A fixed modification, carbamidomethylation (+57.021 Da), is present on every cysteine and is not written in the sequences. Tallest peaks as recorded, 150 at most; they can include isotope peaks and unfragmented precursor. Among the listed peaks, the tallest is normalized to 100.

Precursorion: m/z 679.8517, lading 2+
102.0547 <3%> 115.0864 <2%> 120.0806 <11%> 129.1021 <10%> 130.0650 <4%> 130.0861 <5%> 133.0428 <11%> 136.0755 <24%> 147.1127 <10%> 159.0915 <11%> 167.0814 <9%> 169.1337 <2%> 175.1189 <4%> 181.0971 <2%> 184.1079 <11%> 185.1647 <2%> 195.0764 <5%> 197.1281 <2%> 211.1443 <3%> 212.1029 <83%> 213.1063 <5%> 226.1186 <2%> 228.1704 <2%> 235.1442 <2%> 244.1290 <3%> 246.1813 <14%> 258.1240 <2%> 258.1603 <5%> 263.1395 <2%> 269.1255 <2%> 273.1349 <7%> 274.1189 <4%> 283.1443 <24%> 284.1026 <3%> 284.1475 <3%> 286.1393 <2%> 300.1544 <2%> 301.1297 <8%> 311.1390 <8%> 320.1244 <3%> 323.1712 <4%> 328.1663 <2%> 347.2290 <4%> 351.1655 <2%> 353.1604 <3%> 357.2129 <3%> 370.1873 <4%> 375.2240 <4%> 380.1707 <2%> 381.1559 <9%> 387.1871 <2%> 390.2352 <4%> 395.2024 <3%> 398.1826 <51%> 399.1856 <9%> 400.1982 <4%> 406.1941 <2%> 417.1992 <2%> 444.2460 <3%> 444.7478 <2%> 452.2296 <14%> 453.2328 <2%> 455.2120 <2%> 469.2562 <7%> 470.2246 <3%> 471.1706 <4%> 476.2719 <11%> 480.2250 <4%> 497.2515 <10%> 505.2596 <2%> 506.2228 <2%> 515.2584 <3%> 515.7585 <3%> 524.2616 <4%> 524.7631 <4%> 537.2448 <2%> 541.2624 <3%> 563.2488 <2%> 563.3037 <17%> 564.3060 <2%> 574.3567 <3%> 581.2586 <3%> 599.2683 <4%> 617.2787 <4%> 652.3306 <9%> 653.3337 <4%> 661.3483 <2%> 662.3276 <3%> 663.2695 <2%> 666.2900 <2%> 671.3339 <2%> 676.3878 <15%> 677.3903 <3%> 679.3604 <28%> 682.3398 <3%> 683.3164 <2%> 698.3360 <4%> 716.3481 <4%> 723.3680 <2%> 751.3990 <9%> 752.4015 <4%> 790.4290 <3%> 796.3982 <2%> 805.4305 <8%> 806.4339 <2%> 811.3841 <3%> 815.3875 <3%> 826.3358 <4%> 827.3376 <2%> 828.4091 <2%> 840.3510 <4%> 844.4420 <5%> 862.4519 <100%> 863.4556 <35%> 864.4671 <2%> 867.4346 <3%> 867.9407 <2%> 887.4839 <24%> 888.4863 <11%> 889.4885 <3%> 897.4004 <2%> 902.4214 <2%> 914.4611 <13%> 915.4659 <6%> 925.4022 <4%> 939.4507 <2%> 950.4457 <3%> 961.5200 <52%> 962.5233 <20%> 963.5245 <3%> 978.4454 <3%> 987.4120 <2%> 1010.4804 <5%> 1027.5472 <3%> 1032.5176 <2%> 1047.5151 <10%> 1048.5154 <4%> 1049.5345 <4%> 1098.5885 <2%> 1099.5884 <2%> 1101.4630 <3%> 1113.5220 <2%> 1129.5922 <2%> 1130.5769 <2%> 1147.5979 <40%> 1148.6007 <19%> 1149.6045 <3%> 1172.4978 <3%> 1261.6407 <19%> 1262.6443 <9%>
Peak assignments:
102.05: imm(E)
129.10: y1-H2O+
130.09: y1-NH3+
147.11: y1+
159.09: imm(W)
184.11: a2+
195.08: b2-NH3+
212.10: b2+
213.11: b2+ M+1
228.17: y2-H2O+
246.18: y2+
273.13: int(NW-CO)
286.14: int(VGE)
300.15: int(GEL)
301.13: int(NW)
357.21: y3-H2O+
370.19: a3+
375.22: y3+
380.17: b3-H2O+
381.16: b3-NH3+
387.19: int(GELS)
398.18: b3+
399.19: b3+ M+1
400.20: int(NWV)
417.20: int(STEV)
469.26: a4+
476.27: y4+
480.23: b4-NH3+
497.25: b4+
537.24: b5-NH3+
563.30: y5+
564.31: y5+ M+1
666.29: b6-NH3+
671.33: precursor-NH3++
676.39: y6+
677.39: y6+ M+1
683.32: b6+
796.40: b7+
805.43: y7+
806.43: y7+ M+1
844.44: y8-H2O+
862.45: y8+
863.46: y8+ M+1
961.52: y9+
962.52: y9+ M+1
963.52: y9+ M+2
1113.52: b10+
1129.59: y10-H2O+
1130.58: y10-NH3+
1147.60: y10+
1148.60: y10+ M+1
1149.60: y10+ M+2
1261.64: y11+
1262.64: y11+ M+1
Best match: PNWVGELSTEVK (confident, 99%)
Mods: none
Mass error: +0.8 ppm
Matched intensity: 60%
Backbone bonds with an ion: 11 of 11
Neutral mass: 1357.689 Da
Order not fixed by the main ion series: none

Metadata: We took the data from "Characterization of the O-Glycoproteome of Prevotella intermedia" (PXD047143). The material is from Prevotella intermedia ATCC 25611 = DSM 20706. Experimental condition: strain: ATCC 25611. Peptides were generated by digestion with trypsin. The instrument was Orbitrap Fusion Lumos.